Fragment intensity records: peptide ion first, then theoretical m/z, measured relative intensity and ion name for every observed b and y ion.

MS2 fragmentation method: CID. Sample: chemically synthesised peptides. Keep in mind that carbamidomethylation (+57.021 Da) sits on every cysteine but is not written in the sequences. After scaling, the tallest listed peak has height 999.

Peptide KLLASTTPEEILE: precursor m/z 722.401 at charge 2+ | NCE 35
242.186 40 b2
261.145 220 y2
355.270 70 b3
358.221 10 b7^2+
374.229 50 y3
406.747 30 b8^2+
426.307 160 b4
471.269 70 b9^2+
503.271 40 y4
513.340 110 b5
535.790 260 b10^2+
592.332 759 b11^2+
614.387 220 b6
632.314 70 y5
648.874 879 b12^2+
715.435 60 b7
729.367 470 y6
812.488 40 b8
830.414 200 y7
931.462 90 y8
941.530 110 b9
1018.494 300 y9
1070.573 330 b10
1089.531 100 y10
1183.657 999 b11
1202.615 60 y11
1296.741 100 b12
1315.699 30 y12

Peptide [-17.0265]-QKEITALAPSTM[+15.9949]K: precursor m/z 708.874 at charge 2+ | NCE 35
240.134 70 b2
294.148 10 y2
325.663 20 y6^2+
369.177 70 b3
384.219 10 b7^2+
395.196 220 y3
468.247 20 y9^2+
482.261 280 b4
524.789 20 y10^2+
562.303 80 b11^2+
579.281 999 y5
583.309 90 b5
635.821 20 b12^2+
650.318 879 y6
653.358 10 y12^2+
654.346 150 b6
763.402 430 y7
767.430 380 b7
834.439 390 y8
838.467 440 b8
935.520 579 b9
1022.552 10 b10
1048.571 70 y10
1123.599 10 b11
1177.613 60 y11
1270.635 30 b12

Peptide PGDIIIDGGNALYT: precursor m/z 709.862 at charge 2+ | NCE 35
270.108 39 b3
283.129 216 y2
383.193 59 b4
396.213 39 y3
467.250 59 y4
496.277 294 b5
581.293 39 y5
609.361 490 b6
638.314 118 y6
695.336 196 y7
724.388 176 b7
781.409 39 b8
810.363 451 y8
838.430 39 b9
923.447 274 y9
952.473 39 b10
1023.511 176 b11
1036.531 59 y10
1136.595 999 b12
1299.658 59 b13

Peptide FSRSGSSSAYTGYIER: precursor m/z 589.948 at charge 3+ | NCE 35
175.119 40 y1
235.108 20 b2
290.658 10 y4^2+
304.162 90 y2
355.167 20 b7^2+
369.693 180 y6^2+
391.209 30 b3
398.683 40 b8^2+
417.246 220 y3
434.201 240 b9^2+
451.224 280 y7^2+
478.241 150 b4
486.743 30 y8^2+
515.733 460 b10^2+
530.259 60 y9^2+
535.262 30 b5
566.257 460 b11^2+
573.775 70 y10^2+
580.309 509 y4
622.294 30 b6
637.330 999 y5
676.299 270 b13^2+
709.326 50 b7
732.841 130 b14^2+
738.378 619 y6
796.358 90 b8
797.363 150 b15^2+
810.884 20 y15^2+
867.396 310 b9
901.441 360 y7
972.479 50 y8
1030.459 110 b10

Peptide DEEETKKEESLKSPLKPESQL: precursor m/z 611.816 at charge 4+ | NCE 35
245.077 71 b2
456.263 107 y8^2+
482.903 36 b12^3+
485.940 36 y13^3+
499.779 143 y9^2+
511.914 71 b13^3+
559.746 36 b9^2+
563.827 71 y10^2+
573.288 107 y5
581.960 107 b15^3+
603.262 999 b10^2+
648.033 71 y17^3+
659.804 71 b11^2+
691.048 71 y18^3+
700.023 250 b18^3+
701.383 71 y6
723.852 892 b12^2+
728.406 464 y13^2+
729.034 250 b19^3+
734.062 285 y19^3+
767.368 250 b13^2+
872.436 107 b15^2+
911.520 36 y8

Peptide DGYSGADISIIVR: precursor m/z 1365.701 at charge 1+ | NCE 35
587.388 20 y5
700.472 380 y6
815.499 10 y7
943.557 30 y9
1030.589 20 y10
1193.652 30 y11
1250.674 999 y12

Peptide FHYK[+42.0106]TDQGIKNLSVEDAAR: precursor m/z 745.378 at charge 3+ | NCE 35
246.156 10 y2
285.135 150 b2
317.193 70 y3
432.220 50 y4
448.198 60 b3
487.749 20 y9^2+
510.233 20 b8^2+
551.796 60 y10^2+
561.263 60 y5
566.775 20 b9^2+
608.338 20 y11^2+
618.303 40 b4
630.822 50 b10^2+
636.849 40 y12^2+
660.331 90 y6
687.844 60 b11^2+
700.878 240 y13^2+
719.351 60 b5
758.392 40 y14^2+
787.902 20 b13^2+
808.916 90 y15^2+
834.378 150 b6
837.436 30 b14^2+
860.447 90 y8
893.968 170 y16^2+
901.957 30 b15^2+
959.471 70 b16^2+
962.437 30 b7
974.490 170 y9
975.500 999 y17^2+
994.989 30 b17^2+
1019.458 40 b8
1030.508 20 b18^2+
1044.029 20 y18^2+
1102.585 40 y10
1132.542 120 b9
1260.637 10 b10
1272.691 10 y12

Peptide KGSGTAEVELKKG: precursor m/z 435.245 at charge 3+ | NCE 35
204.134 125 y2
223.160 100 y4^2+
287.682 50 y5^2+
316.156 25 b7^2+
332.229 75 y3
337.216 824 y6^2+
401.737 100 y7^2+
445.313 200 y4
486.753 25 b10^2+
487.779 50 y9^2+
502.262 150 b6
516.290 150 y10^2+
550.801 50 b11^2+
559.806 225 y11^2+
574.356 500 y5
588.317 999 y12^2+
631.305 475 b7
673.424 200 y6
730.373 100 b8
802.467 50 y7
859.416 50 b9
972.500 50 b10

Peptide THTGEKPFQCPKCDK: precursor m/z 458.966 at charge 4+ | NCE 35
147.113 20 y1
239.114 180 b2
324.163 10 y5^2+
327.664 30 b6^2+
340.162 20 b3
393.848 549 y9^3+
396.182 20 b10^3+
397.183 20 b4
404.178 10 y6^2+
422.170 30 y3
428.533 20 b11^3+
436.546 50 y10^3+
449.725 20 b8^2+
468.207 20 y7^2+
479.560 10 y11^3+
498.567 140 y12^3+
513.754 20 b9^2+
524.575 20 b13^3+
526.226 200 b5
532.250 999 y13^3+
541.742 60 y8^2+
550.265 20 y4
562.917 80 b14^3+
577.936 50 y14^3+
590.268 699 y9^2+
593.769 20 b10^2+
647.318 20 y5
654.321 50 b6